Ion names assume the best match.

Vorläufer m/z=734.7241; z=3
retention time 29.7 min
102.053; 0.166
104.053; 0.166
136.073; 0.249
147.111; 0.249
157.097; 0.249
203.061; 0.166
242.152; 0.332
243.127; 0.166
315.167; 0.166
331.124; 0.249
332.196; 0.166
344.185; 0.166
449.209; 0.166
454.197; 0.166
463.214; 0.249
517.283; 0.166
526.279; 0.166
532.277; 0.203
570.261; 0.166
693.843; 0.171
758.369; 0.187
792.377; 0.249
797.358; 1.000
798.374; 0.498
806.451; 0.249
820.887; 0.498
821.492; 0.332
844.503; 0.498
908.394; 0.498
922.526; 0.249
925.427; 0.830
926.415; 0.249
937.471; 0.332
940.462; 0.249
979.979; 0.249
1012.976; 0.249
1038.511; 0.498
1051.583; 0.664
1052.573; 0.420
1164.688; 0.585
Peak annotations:
| m/z | ion |
|---|---|
| 147.111 | y1 |
| 332.196 | y3 |
| 797.358 | y7 |
| 925.427 | y8 |
| 463.214 | y8²⁺ |
| 1038.511 | y9 |
| 821.492 | b8 |
| 922.526 | b9 |
| 1051.583 | b10 |
| 315.167 | y3-NH3 |
| 908.394 | y8-NH3 |
| 979.979 | y18-NH3²⁺ |
| 517.283 | b10-H2O²⁺ |
| 242.152 | int. IQ |
| 344.185 | int. TEI |
| 104.053 | imm. M |
| 136.073 | imm. Y |
Best match: LIHTGLSVTEIIQGYNMANK (prob. 90%)
Modifications: none; Formula: C97H160N26O30S; Theoretical neutral mass: 2201.1514 Da; Precursor mass error: -0.4 ppm; Explained intensity: 50%; Bonds covered: 8 of 19; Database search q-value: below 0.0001; Observed mass: 2201.150 Da

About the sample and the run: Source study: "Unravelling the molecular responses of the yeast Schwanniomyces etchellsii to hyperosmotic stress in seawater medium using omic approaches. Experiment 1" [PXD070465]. The sample: organism: Schwanniomyces etchellsii; strain: CECT 11406; material: yeast cells. Protease for the digest: trypsin. Recorded on TripleTOF 6600+.